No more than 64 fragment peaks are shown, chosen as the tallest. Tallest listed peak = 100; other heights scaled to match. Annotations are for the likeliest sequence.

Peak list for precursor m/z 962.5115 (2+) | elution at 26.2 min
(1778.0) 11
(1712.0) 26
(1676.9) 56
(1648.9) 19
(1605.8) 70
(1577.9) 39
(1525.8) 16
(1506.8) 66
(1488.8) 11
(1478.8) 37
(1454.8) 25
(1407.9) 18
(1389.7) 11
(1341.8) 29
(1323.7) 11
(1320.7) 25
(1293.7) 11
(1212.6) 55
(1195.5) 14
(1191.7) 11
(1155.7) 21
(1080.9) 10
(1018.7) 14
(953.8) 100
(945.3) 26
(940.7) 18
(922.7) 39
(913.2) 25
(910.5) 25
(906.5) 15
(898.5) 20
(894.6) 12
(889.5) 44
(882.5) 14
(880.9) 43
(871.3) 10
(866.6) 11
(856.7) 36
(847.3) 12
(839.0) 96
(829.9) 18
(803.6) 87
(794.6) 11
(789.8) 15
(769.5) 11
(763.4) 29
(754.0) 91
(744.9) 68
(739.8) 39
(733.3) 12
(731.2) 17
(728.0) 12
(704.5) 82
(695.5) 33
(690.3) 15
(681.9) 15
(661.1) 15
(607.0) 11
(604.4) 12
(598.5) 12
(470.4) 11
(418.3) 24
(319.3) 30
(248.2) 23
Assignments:
248.2 → y2
319.3 → y3
418.3 → y4
604.4 → y6
1018.7 → y9
1155.7 → y10
1212.6 → y11
607.0 → y11++
1341.8 → y12
1454.8 → y13
728.0 → y13++
1525.8 → y14
763.4 → y14++
1712.0 → y16
856.7 → y16++
913.2 → y17++
470.4 → b5
769.5 → b8
906.5 → b9
1191.7 → b11
1320.7 → b12
661.1 → b12++
1407.9 → b13
704.5 → b13++
1506.8 → b14
754.0 → b14++
1605.8 → b15
803.6 → b15++
1676.9 → b16
839.0 → b16++
1778.0 → b17
889.5 → b17++
1323.7 → y12-H2O
1389.7 → b13-H2O
1488.8 → b14-H2O
1648.9 → a16
953.8 → parent-H2O++
Call: VLGEALEGHREESVVATK (very strong, 99%)
Modified residues: none | Elemental formula: C82H138N24O29 | Calculated mass: 1923.0062 Da | Mass error: +1.2 ppm | Explained intensity: 68% | Backbone bonds with an ion: 15 of 17 | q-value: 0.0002 | Precursor neutral mass: 1923.008 Da | Residues the ladder does not order: G3-E4, R10-E11

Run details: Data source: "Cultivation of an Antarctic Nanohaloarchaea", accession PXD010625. Sample conditions: run type: fraction series; organism: Candidatus Nanohaloarchaeum antarcticus with Halorubrum lacusprofundi (enrichment co-culture); material: cells (whole cell protein extract); extract: SDS-PAGE gel slice, in-gel trypsin digest; fraction: gel slice below 52 kDa. Peptides were generated by digestion with trypsin. Spectra were acquired on Orbitrap Fusion Lumos. Expect fragment mass errors of up to 0.5 m/z.